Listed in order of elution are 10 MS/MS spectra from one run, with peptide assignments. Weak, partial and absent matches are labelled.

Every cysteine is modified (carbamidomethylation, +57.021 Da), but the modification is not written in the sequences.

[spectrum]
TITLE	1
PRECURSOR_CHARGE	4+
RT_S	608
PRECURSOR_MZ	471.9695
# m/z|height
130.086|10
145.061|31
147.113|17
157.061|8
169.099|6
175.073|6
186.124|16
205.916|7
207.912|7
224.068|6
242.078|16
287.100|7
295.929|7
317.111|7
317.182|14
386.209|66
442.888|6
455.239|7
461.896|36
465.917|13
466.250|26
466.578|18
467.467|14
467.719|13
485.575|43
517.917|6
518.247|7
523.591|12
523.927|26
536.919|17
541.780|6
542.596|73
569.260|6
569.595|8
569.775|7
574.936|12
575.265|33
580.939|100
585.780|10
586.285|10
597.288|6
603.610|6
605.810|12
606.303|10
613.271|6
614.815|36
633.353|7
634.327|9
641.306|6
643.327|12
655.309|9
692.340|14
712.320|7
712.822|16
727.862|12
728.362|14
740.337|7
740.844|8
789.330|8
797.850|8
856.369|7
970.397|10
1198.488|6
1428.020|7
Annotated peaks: none made
Peptide: not identified

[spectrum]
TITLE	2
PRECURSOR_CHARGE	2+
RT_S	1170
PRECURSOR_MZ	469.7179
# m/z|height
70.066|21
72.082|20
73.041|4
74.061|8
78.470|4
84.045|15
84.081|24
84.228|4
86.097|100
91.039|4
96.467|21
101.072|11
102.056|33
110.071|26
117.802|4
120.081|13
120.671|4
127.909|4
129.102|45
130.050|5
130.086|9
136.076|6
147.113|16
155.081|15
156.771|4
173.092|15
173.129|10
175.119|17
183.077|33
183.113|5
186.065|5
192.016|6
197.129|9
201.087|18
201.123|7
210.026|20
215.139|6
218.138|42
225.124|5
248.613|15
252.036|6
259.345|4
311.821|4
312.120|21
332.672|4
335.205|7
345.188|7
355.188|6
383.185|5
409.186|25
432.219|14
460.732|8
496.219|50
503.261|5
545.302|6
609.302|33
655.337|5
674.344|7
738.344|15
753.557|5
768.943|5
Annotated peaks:
- 84.045: immonium E-H2O
- 86.097: immonium L/I
- 102.056: a1
- 173.092: a2
- 173.129: internal LS-CO
- 175.119: y1
- 183.077: b2-H2O
- 183.113: internal LS-H2O
- 201.087: b2
- 201.123: internal LS
- 248.613: y4^2
- 312.120: b3-H2O
- 345.188: y3-CH4SO
- 409.186: y3
- 432.219: y4-CH4SO
- 496.219: y4
- 545.302: y5-CH4SO
- 609.302: y5
- 674.344: y6-CH4SO
- 738.344: y6
Peptide: EAELSSM[+15.9949]R
P(correct): 0.80
Alternative assignments: another sequence or form (confidence 0.20)

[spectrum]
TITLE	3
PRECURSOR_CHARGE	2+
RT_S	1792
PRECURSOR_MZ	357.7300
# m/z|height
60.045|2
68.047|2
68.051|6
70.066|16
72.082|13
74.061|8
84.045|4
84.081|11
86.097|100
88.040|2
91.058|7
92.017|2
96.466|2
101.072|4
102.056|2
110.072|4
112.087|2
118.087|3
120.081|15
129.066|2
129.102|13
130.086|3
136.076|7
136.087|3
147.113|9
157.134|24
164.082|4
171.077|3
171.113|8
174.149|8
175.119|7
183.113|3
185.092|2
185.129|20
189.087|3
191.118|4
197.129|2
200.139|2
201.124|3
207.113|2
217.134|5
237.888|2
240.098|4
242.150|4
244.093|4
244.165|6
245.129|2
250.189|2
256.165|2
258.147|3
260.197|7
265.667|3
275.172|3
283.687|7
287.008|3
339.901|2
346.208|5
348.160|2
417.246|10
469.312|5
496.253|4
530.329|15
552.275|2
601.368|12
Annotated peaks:
- 84.045: immonium Q-NH3
- 84.081: immonium K-NH3
- 86.097: immonium L/I
- 101.072: immonium Q
- 129.102: y1-H2O
- 130.086: y1-NH3
- 147.113: y1
- 157.134: a2
- 185.129: b2
- 256.165: internal AIA
- 258.147: y2-NH3
- 265.667: y5^2
- 275.172: y2
- 346.208: y3
- 417.246: y4
- 530.329: y5
- 601.368: y6
Peptide: LAIAAQK
P(correct): 0.30
Alternative assignments: LALAAQK (confidence 0.30); IALAAQK (confidence 0.30)
I/L variants: identical fragment masses.

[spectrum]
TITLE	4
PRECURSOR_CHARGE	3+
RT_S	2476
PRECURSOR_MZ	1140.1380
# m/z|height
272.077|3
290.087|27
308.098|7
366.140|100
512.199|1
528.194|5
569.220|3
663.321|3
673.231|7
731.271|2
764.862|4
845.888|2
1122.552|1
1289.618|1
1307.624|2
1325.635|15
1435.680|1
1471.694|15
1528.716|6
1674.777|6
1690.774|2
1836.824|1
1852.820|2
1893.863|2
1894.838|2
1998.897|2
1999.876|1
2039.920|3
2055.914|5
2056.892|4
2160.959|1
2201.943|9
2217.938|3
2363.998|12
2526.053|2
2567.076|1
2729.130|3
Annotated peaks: none made
Peptide: unassigned

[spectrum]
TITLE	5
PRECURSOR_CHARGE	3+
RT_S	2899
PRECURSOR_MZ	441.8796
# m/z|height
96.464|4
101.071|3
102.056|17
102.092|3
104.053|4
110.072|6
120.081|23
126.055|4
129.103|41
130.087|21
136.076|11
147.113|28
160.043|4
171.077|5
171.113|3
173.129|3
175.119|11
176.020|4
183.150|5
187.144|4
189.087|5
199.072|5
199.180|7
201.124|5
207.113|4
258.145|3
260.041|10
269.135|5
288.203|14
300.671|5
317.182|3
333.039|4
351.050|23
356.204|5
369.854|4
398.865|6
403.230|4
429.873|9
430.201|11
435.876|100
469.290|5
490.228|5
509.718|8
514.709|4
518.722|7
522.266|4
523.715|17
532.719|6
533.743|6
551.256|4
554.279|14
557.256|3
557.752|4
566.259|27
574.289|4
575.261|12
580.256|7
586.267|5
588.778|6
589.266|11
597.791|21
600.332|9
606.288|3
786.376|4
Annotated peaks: none made
Peptide: not identified

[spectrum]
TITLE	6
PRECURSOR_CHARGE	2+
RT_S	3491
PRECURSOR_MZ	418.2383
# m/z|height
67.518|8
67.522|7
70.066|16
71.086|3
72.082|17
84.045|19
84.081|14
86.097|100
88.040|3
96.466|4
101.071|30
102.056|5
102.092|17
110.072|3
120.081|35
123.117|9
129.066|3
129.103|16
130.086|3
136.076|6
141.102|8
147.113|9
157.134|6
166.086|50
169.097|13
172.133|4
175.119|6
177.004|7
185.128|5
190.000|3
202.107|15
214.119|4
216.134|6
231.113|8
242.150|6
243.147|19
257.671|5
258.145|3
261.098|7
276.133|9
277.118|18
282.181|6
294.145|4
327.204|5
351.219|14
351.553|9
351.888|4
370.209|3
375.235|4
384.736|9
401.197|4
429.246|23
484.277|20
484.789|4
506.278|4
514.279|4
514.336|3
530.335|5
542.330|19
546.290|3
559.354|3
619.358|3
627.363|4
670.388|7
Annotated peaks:
- 72.082: immonium V
- 84.045: immonium Q-NH3
- 84.081: immonium K-NH3
- 86.097: immonium L/I
- 101.071: immonium Q
- 120.081: immonium F
- 166.086: y1
- 214.119: internal GGV
- 216.134: b2
- 242.150: internal IQ
- 243.147: internal KGG
- 276.133: y2-H2O
- 277.118: y2-NH3
- 294.145: y2
- 327.204: internal GGVI
- 429.246: b5
- 514.336: a6
- 542.330: b6
- 546.290: y5-NH3
- 670.388: b7
Peptide: SKGGVIQF
P(correct): 0.55
Alternative assignments: another sequence or form (confidence 0.45)

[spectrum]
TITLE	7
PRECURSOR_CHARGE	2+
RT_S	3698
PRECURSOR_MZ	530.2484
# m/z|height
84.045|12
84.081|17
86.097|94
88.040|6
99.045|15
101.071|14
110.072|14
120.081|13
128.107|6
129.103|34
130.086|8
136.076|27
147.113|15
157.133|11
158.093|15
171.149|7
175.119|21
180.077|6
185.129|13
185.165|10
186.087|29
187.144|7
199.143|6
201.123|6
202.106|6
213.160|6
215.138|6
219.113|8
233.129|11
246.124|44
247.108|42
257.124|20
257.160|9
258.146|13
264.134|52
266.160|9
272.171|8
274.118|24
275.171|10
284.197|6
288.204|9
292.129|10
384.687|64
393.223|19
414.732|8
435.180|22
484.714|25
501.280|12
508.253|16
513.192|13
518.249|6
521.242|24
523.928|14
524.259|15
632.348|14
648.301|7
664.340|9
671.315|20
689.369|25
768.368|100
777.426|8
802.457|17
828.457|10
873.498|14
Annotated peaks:
- 84.045: immonium Q-NH3
- 88.040: immonium D
- 101.071: a1
- 120.081: immonium F
- 136.076: immonium Y
- 158.093: y1-NH3
- 175.119: y1
- 264.134: a2
- 274.118: b2-H2O
- 292.129: b2
- 384.687: y6^2
- 393.223: y3
- 508.253: y4
- 521.242: p-H2O^2
- 671.315: y5
- 768.368: y6
Peptide: QYPYDFAR
P(correct): 0.90
Alternative assignments: none in contention
Molecular formula: C50H66N12O14; Explained intensity: 38%; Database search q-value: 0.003; Species: Pristionchus pacificus; Stretches of unproven order: Q1-Y2, F6-A7

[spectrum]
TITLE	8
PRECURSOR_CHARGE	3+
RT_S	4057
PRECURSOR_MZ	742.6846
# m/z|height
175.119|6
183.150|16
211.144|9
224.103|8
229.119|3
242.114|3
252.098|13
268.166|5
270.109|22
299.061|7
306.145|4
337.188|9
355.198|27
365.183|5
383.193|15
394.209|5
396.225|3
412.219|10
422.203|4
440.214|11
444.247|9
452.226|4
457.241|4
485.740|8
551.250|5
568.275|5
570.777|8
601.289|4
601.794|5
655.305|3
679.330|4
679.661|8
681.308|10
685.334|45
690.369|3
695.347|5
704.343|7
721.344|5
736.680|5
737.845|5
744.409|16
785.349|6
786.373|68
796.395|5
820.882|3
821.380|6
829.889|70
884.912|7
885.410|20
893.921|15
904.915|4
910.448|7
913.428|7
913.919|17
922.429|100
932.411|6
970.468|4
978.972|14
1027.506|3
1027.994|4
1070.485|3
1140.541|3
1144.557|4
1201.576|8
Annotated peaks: none made
Peptide: none found

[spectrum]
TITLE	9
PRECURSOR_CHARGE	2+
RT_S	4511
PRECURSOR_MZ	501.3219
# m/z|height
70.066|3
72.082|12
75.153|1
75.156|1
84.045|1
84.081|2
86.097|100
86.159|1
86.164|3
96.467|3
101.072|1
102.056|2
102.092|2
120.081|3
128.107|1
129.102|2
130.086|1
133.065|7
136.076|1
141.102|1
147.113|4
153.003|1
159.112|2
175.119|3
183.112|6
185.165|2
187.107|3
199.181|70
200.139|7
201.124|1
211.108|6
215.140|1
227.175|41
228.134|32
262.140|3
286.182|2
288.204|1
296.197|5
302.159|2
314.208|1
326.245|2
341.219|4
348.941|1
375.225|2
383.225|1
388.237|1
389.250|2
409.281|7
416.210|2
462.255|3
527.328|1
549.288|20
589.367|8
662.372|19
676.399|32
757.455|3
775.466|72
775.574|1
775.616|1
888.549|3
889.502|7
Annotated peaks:
- 72.082: immonium V
- 86.097: immonium L/I
- 159.112: internal VS-CO
- 175.119: y1
- 183.112: internal SI-H2O
- 187.107: internal VS
- 199.181: a2
- 201.124: internal SI
- 215.140: internal IT
- 227.175: b2
- 286.182: y5-H2O^2
- 288.204: y2
- 326.245: b3
- 388.237: y7^2
- 389.250: y3
- 589.367: y5
- 676.399: y6
- 757.455: y7-H2O
- 775.466: y7
- 888.549: y8
Peptide: LIVSSITIR
P(correct): 0.95
Alternative assignments: none in contention
Molecular formula: C45H84N12O13; Explained intensity: 68%; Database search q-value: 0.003; Species: Pristionchus pacificus; Stretches of unproven order: S5-I6

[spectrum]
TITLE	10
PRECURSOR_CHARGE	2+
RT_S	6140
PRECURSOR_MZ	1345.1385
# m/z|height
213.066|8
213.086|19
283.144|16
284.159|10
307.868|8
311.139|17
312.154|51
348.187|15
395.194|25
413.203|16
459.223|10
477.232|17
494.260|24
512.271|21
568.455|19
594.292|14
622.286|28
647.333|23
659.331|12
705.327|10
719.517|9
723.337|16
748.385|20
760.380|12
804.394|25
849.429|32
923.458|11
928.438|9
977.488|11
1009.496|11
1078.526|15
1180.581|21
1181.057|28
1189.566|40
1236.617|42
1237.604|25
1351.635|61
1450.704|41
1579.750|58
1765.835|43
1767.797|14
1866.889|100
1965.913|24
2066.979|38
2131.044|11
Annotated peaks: none made
Peptide: unknown

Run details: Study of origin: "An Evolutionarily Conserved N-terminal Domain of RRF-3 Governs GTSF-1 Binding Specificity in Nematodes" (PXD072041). The study's record names Caenorhabditis briggsae and Pristionchus pacificus. Sample details: material: whole animals (gravid adults); genotype: wild type; treatment: IgG control (rabbit IgG); time: adult; extract: immunoprecipitation. The proteins underwent trypsin digestion. Data were collected with HCD fragmentation on Q Exactive Plus.